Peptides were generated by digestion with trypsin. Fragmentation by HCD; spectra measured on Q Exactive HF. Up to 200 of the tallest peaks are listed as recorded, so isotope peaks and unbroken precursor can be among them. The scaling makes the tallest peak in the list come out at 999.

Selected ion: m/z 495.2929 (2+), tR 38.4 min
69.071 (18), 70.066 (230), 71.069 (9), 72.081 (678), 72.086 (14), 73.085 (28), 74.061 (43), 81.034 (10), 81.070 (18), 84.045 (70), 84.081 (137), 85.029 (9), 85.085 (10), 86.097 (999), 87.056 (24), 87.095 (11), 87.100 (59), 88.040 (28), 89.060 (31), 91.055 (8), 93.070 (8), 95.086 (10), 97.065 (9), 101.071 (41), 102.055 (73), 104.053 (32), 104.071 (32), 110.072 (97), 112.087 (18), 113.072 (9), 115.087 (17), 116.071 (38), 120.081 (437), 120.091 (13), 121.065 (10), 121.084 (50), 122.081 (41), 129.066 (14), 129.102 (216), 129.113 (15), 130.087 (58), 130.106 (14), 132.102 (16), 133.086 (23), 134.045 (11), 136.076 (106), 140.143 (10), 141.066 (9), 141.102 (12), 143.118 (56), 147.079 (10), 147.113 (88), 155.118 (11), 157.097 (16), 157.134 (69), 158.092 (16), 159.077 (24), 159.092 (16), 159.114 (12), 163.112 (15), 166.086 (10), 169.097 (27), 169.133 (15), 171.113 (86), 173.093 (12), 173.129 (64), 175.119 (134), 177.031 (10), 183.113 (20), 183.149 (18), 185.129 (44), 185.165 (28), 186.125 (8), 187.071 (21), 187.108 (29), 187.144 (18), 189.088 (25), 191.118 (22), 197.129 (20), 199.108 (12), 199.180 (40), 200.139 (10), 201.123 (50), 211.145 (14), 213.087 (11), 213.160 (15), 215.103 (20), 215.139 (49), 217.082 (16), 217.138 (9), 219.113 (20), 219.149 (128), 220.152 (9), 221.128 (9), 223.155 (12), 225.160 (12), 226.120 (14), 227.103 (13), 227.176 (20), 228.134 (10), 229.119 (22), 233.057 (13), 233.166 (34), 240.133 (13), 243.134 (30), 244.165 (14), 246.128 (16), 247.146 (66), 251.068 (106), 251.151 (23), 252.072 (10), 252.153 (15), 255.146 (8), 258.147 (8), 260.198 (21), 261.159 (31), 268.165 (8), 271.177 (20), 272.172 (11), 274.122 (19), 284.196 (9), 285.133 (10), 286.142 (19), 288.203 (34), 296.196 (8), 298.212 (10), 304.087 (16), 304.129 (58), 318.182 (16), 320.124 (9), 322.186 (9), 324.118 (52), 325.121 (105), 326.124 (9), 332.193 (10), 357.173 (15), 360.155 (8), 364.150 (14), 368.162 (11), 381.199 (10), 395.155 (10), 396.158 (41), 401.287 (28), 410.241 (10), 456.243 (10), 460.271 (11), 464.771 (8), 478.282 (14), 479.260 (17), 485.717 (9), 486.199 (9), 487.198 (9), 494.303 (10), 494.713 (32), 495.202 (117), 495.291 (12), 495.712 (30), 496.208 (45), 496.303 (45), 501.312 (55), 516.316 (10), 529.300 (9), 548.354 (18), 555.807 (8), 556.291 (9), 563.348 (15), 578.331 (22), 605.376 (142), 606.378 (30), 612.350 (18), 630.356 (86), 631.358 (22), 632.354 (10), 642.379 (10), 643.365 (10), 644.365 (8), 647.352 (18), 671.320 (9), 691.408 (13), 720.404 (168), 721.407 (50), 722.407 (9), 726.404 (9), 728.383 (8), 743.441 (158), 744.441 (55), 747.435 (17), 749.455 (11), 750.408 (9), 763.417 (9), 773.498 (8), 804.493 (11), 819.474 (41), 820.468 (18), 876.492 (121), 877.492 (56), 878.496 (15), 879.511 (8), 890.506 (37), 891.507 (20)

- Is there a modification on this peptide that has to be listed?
  None to report.

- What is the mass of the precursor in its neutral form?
  988.571 Da [(m/z − 1.00728) × 2].

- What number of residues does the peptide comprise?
  It contains 9 residues.

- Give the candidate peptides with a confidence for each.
  LGVDGFILR
Chance of being right: 0.99

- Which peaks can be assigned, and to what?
  175.119 = y1 +R; 288.203 = y2 +L; 401.287 = y3 +I; 548.354 = y4 +F; 605.376 = y5 +G; 720.404 = y6 +D; 819.474 = y7 +V; 410.241 = y7++; 876.492 = y8 +G; 171.113 = b2 +LG; 158.092 = y1-NH3; 271.177 = y2-NH3; 143.118 = a2; 495.291 = precursor++; 129.102 = int(GV-CO); 157.097 = int(GV); 187.108 = int(VD-CO); 199.180 = int(IL-CO); 215.103 = int(VD); 227.176 = int(IL); 233.166 = int(FI-CO); 261.159 = int(FI); 318.182 = int(GFI); 320.124 = int(DGF); 72.081 = Imm-V; 86.097 = Imm-L/I; 88.040 = Imm-D; 112.087 = Imm-R-NH3; 120.081 = Imm-F; 129.113 = Imm-R; 73.085 = Imm-V 13C; 87.100 = Imm-L/I 13C; 121.084 = Imm-F 13C; 130.106 = int(GV-CO) 13C; 606.378 = y5 13C; 721.407 = y6 13C; 722.407 = y6 13C2; 877.492 = y8 13C; 878.496 = y8 13C2

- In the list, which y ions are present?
  y1, y2, y3, y4, y5, y6, y7 and y8.